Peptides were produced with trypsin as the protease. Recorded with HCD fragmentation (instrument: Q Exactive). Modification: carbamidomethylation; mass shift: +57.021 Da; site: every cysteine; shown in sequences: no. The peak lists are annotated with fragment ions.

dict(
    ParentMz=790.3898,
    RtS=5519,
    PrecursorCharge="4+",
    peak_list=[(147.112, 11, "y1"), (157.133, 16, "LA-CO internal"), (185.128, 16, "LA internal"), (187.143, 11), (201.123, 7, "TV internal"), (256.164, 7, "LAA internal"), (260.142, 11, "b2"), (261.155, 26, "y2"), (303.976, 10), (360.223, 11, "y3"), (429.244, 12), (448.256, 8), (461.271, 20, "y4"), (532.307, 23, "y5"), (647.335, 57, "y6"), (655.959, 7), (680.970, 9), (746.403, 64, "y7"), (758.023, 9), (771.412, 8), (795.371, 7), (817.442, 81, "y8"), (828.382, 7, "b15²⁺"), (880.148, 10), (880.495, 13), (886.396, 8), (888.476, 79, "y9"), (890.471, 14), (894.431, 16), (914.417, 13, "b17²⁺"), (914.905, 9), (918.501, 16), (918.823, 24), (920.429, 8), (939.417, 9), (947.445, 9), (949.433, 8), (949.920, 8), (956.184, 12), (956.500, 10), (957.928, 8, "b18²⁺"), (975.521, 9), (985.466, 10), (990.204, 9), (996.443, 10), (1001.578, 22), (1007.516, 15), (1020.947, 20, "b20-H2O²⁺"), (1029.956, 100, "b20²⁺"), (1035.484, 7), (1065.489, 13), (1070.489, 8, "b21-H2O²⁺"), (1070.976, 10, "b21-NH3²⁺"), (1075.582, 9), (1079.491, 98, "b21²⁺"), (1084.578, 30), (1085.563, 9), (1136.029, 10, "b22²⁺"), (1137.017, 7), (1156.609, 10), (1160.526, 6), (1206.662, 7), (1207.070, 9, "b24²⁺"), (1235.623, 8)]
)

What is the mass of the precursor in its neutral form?
In daltons, 3157.530, from (m/z − 1.00728) × 4.

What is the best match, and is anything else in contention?
MKPEFESAAEVLHGEGDSSGVLAAVDATVNK (confident)

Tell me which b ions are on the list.
b2, b15, b17, b18, b20, b21, b22 and b24.

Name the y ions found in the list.
y1, y2, y3, y4, y5, y6, y7, y8 and y9.

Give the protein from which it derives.
Protein disulfide-isomerase A5 (PDIA5, Q2KIL5), residues 313 to 343.

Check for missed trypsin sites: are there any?
No, none.